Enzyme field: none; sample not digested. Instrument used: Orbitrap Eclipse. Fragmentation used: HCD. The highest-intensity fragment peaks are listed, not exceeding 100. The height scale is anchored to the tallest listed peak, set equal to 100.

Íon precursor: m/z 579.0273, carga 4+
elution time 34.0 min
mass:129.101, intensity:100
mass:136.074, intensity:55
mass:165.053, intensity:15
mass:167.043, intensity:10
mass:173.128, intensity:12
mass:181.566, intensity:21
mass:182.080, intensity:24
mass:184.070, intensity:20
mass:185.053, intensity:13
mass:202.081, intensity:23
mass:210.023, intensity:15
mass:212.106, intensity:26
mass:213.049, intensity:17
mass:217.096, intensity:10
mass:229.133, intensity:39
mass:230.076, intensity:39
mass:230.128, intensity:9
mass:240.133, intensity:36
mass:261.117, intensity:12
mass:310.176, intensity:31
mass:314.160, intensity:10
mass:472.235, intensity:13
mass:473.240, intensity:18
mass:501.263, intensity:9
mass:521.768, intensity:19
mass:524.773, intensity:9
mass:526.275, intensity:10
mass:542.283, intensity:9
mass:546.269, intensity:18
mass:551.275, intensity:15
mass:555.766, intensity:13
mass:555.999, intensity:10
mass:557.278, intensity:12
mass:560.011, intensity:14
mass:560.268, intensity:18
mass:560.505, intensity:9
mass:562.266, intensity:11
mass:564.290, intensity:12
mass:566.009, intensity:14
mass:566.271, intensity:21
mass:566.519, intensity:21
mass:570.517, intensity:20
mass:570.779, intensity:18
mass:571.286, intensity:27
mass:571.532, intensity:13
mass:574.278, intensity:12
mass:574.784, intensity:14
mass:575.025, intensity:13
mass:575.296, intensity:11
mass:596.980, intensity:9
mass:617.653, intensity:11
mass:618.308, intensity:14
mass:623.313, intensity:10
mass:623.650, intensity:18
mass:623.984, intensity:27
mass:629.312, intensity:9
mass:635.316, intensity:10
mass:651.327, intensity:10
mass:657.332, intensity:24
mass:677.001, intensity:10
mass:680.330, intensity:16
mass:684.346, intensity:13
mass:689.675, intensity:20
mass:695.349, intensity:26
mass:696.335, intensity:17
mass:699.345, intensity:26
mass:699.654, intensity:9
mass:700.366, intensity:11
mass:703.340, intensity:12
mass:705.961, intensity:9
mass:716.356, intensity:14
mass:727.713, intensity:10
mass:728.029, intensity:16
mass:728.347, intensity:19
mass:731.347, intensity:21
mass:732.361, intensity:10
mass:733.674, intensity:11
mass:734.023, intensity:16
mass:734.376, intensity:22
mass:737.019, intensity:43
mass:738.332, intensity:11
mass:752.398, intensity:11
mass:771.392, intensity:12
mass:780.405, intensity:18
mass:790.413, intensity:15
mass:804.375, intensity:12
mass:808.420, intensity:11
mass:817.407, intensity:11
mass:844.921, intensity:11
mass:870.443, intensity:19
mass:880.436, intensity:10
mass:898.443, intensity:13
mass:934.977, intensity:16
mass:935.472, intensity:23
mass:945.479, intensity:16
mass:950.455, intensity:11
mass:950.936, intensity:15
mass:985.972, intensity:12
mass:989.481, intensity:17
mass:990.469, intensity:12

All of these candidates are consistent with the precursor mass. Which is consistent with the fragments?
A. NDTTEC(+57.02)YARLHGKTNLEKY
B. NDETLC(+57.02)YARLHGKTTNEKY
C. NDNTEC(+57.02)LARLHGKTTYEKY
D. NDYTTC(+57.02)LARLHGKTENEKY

Answer: C, NDNTEC(+57.02)LARLHGKTTYEKY. The matched b and y ions number 5 for A, 6 for B, 13 for C and 5 for D.

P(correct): 99%
Matched peaks: 182.080 is y1; 310.176 is y2; 703.340 is y5; 804.375 is y6; 989.481 is y8; 870.443 is y14(2+); 934.977 is y15(2+); 623.650 is y15(3+); 657.332 is y16(3+); 695.349 is y17(3+); 733.674 is y18(3+); 230.076 is b2; 571.286 is b15(3+); 213.049 is b2-NH3; 202.081 is a2; 501.263 is internal-C(+57.02)LAR; 136.074 is Y immonium; 623.984 is y15(3+) isotope; 935.472 is y15(2+) isotope